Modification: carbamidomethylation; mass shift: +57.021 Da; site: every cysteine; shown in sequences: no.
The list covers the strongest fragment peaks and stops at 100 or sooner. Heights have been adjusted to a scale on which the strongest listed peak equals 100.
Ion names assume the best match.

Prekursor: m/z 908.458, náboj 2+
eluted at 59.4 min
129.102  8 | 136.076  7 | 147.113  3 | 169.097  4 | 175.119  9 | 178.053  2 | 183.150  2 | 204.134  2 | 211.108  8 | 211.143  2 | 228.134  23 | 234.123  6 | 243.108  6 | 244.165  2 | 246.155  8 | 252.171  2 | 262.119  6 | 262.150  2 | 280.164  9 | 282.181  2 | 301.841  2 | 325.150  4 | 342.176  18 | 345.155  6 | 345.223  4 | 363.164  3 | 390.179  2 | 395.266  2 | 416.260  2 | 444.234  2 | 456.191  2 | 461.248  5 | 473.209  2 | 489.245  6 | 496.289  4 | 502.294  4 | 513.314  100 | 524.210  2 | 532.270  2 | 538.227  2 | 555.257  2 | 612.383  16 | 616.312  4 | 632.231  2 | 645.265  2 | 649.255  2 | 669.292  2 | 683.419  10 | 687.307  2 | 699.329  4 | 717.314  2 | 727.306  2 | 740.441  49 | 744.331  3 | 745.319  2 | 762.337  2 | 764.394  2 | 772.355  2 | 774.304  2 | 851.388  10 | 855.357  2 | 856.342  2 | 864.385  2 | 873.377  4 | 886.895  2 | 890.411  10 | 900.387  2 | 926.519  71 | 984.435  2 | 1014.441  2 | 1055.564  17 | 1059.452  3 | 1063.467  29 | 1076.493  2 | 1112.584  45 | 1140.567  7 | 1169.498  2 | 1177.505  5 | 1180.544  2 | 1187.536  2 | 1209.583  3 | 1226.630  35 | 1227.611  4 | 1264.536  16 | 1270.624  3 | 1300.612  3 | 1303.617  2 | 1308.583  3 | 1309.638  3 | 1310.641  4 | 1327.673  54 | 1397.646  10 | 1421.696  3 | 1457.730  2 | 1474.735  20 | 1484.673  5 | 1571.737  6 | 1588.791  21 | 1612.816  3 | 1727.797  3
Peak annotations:
  175.119 y1 +R
  246.155 y2 +A
  345.223 y3 +V
  416.260 y4 +A
  513.314 y5 +P
  612.383 y6 +V
  683.419 y7 +A
  740.441 y8 +G
  926.519 y9 +W
  1055.564 y10 +E
  1112.584 y11 +G
  1226.630 y12 +N
  1327.673 y13 +T
  1474.735 y14 +F
  1588.791 y15 +N
  228.134 b2 +VQ
  342.176 b3 +N
  489.245 b4 +F
  1303.617 b12
  496.289 y5-17
  1310.641 y13-17
  211.108 b2-17
  325.150 b3-17
  687.307 b6-17
  744.331 b7-17
  873.377 b8-17
  1059.452 b9-17
  461.248 a4
  169.097 int PA
  234.123 int NF-28
  243.108 int QN
  262.119 int NF
  345.155 int NFT-18
  363.164 int NFT
  390.179 int QNF
Sequence: VQNFTNGEWGAVPAVAR 99%
Modifications: none; Formula: C81H122N24O24; Backbone bonds with an ion: 15 of 16; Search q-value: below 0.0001; Species: Sordaria macrospora; Measured neutral mass: 1814.901 Da; Residues the ladder does not order: V1-Q2

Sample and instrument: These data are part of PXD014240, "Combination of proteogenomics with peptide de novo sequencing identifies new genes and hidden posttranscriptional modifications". The specimen is from Sordaria macrospora. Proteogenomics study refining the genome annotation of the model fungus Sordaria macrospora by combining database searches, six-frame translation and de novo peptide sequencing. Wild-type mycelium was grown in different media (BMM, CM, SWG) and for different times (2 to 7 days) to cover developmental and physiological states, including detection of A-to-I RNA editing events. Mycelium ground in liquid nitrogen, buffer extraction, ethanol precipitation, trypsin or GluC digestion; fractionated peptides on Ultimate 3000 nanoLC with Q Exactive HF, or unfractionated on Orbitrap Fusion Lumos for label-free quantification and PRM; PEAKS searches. Sample conditions: strain: R19027 (wild type); genotype: wild type; genome: PRJNA391581; material: mycelium; time: 7 days; medium: BMM liquid medium; method: trypsin digestion, pH 8. Proteins were cut into peptides with trypsin.